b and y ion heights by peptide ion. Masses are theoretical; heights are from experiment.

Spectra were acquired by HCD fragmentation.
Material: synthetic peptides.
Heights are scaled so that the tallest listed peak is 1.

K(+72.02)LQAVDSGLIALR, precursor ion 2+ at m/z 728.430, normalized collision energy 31
175.119 | 0.349 [y1+],
288.203 | 0.159 [y2+],
314.207 | 0.689 [b2+],
359.240 | 0.302 [y3+],
364.203 | 0.039 [b6++],
436.230 | 0.026 [b8++],
442.266 | 0.625 [b3+],
472.324 | 0.068 [y4+],
513.303 | 0.223 [b4+],
571.830 | 0.008 [y11++],
585.408 | 0.029 [y5+],
612.372 | 0.092 [b5+],
642.430 | 0.178 [y6+],
727.398 | 0.151 [b6+],
729.462 | 0.607 [y7+],
814.430 | 0.004 [b7+],
844.489 | 0.857 [y8+],
871.452 | 0.013 [b8+],
943.557 | 0.751 [y9+],
984.536 | 0.020 [b9+],
1014.594 | 0.945 [y10+],
1142.653 | 1.000 [y11+],
1255.737 | 0.193 [y12+]

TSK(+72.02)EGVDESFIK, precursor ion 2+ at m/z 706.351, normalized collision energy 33
147.113 | 0.287 [y1+],
189.087 | 0.121 [b2+],
260.197 | 0.185 [y2+],
389.203 | 0.201 [b3+],
407.265 | 0.125 [y3+],
494.297 | 0.240 [y4+],
518.246 | 0.077 [b4+],
612.311 | 0.116 [y10++],
623.340 | 0.247 [y5+],
738.367 | 0.459 [y6+],
837.435 | 0.097 [y7+],
894.457 | 1.000 [y8+],
1023.499 | 0.844 [y9+],
1223.615 | 0.254 [y10+]

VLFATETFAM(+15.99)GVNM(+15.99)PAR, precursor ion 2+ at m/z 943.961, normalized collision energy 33
175.119 | 0.491 [y1+],
213.160 | 1.000 [b2+],
343.209 | 0.653 [y3+],
360.228 | 0.357 [b3+],
431.265 | 0.159 [b4+],
490.244 | 0.222 [y4+],
604.287 | 0.290 [y5+],
760.377 | 0.513 [y7+],
907.412 | 0.211 [y8+],
978.450 | 0.437 [y9+],
1125.518 | 0.318 [y10+],
1226.566 | 0.239 [y11+],
1355.608 | 0.229 [y12+]

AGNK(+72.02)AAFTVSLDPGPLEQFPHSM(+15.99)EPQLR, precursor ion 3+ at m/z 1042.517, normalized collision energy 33
175.119 | 0.187 [y1+],
243.109 | 0.079 [b3+],
288.203 | 0.028 [y2+],
395.200 | 0.039 [y6++],
416.262 | 0.018 [y3+],
417.211 | 0.018 [b8++],
443.225 | 0.240 [b4+],
507.245 | 0.021 [y8++],
513.314 | 0.299 [y4+],
514.262 | 0.159 [b5+],
555.772 | 0.030 [y9++],
585.299 | 0.128 [b6+],
629.306 | 0.020 [y10++],
642.357 | 0.050 [y5+],
732.367 | 0.063 [b7+],
757.856 | 0.025 [y12++],
789.392 | 0.047 [y6+],
862.925 | 0.095 [y14++],
876.424 | 0.102 [y7+],
891.436 | 0.056 [y15++],
939.962 | 1.000 [y16++],
997.475 | 0.103 [y17++],
1013.483 | 0.051 [y8+],
1057.034 | 0.024 [b20++],
1097.533 | 0.070 [y19++],
1110.536 | 0.489 [y9+],
1197.592 | 0.052 [y21++],
1257.604 | 0.142 [y10+],
1271.126 | 0.026 [y22++],
1306.644 | 0.027 [y23++],
1307.118 | 0.027 [b24++],
1385.663 | 0.093 [y11+],
1419.674 | 0.279 [b26++],
1514.706 | 0.047 [y12+],
1724.842 | 0.028 [y14+],
1878.917 | 0.076 [y16+],
1993.944 | 0.021 [y17+]

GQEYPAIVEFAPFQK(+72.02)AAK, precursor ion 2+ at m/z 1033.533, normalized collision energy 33
147.113 | 0.270 [y1+],
186.087 | 0.835 [b2+],
218.150 | 0.070 [y2+],
289.187 | 0.086 [y3+],
315.130 | 0.773 [b3+],
489.303 | 0.201 [y4+],
617.362 | 0.123 [y5+],
646.283 | 0.060 [b6+],
759.367 | 0.072 [b7+],
861.483 | 1.000 [y7+],
932.520 | 0.367 [y8+],
1079.588 | 0.300 [y9+],
1208.631 | 0.390 [y10+],
1307.699 | 0.437 [y11+],
1420.783 | 0.095 [y12+],
1491.821 | 0.067 [y13+],
1588.873 | 0.241 [y14+]

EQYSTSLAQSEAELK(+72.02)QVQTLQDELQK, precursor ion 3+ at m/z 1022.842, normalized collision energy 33
147.113 | 0.399 [y1+],
258.108 | 0.857 [b2+],
275.171 | 0.500 [y2+],
388.255 | 0.559 [y3+],
421.172 | 0.253 [b3+],
517.298 | 0.606 [y4+],
632.325 | 0.942 [y5+],
760.384 | 0.837 [y6+],
809.368 | 0.210 [b7+],
873.468 | 0.637 [y7+],
974.515 | 1.000 [y8+],
1102.574 | 0.963 [y9+],
1201.642 | 0.807 [y10+],
1329.701 | 0.798 [y11+],
1529.817 | 0.348 [y12+]

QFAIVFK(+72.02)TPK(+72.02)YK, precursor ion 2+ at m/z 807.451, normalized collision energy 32
147.113 | 0.196 [y1+],
276.134 | 0.426 [b2+],
310.176 | 0.102 [y2+],
347.171 | 0.594 [b3+],
454.758 | 0.018 [y6++],
460.255 | 0.154 [b4+],
504.282 | 0.013 [b8++],
510.292 | 0.070 [y3+],
528.292 | 0.047 [y7++],
559.324 | 0.038 [b5+],
577.826 | 0.002 [y8++],
607.345 | 1.000 [y4+],
706.392 | 0.002 [b6+],
708.393 | 0.344 [y5+],
743.421 | 0.026 [y11++],
906.508 | 0.009 [b7+],
908.509 | 0.279 [y6+],
1007.556 | 0.034 [b8+],
1055.577 | 0.494 [y7+],
1104.609 | 0.009 [b9+],
1154.646 | 0.457 [y8+],
1267.730 | 0.107 [y9+],
1338.767 | 0.131 [y10+],
1485.835 | 0.011 [y11+]

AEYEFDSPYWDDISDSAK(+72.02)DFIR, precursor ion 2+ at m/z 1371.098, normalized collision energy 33
175.119 | 0.387 [y1+],
201.087 | 0.442 [b2+],
288.203 | 0.101 [y2+],
364.150 | 0.399 [b3+],
435.271 | 0.757 [y3+],
493.193 | 0.256 [b4+],
550.298 | 0.270 [y4+],
640.261 | 0.039 [b5+],
750.414 | 0.225 [y5+],
821.452 | 0.218 [y6+],
842.320 | 0.051 [b7+],
908.484 | 1.000 [y7+],
939.373 | 0.028 [b8+],
1023.511 | 0.281 [y8+],
1110.543 | 0.980 [y9+],
1223.627 | 0.572 [y10+],
1338.654 | 0.469 [y11+],
1453.681 | 0.679 [y12+],
1639.760 | 0.421 [y13+],
1802.823 | 0.116 [y14+],
1899.876 | 0.516 [y15+],
1986.908 | 0.107 [y16+]

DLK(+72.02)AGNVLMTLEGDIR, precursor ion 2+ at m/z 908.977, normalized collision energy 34
175.119 | 0.176 [y1+],
229.118 | 0.123 [b2+],
288.203 | 1.000 [y2+],
403.230 | 0.026 [y3+],
429.234 | 0.824 [b3+],
460.251 | 0.216 [y4+],
500.271 | 0.097 [b4+],
557.293 | 0.026 [b5+],
589.294 | 0.137 [y5+],
671.336 | 0.042 [b6+],
702.378 | 0.136 [y6+],
770.404 | 0.150 [b7+],
803.426 | 0.370 [y7+],
883.488 | 0.014 [b8+],
934.466 | 0.530 [y8+],
1047.550 | 0.885 [y9+],
1146.619 | 0.281 [y10+],
1260.662 | 0.200 [y11+],
1317.683 | 0.838 [y12+],
1388.720 | 0.877 [y13+],
1588.836 | 0.036 [y14+]

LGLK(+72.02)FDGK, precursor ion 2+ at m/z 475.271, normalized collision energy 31
147.113 | 1.000 [y1+],
171.113 | 0.317 [b2+],
204.134 | 0.250 [y2+],
284.197 | 0.077 [b3+],
319.161 | 0.232 [y3+],
333.676 | 0.046 [y5++],
390.219 | 0.163 [y6++],
418.729 | 0.086 [y7++],
466.230 | 0.377 [y4+],
666.346 | 0.309 [y5+],
746.408 | 0.044 [b6+],
779.430 | 0.189 [y6+],
836.451 | 0.591 [y7+]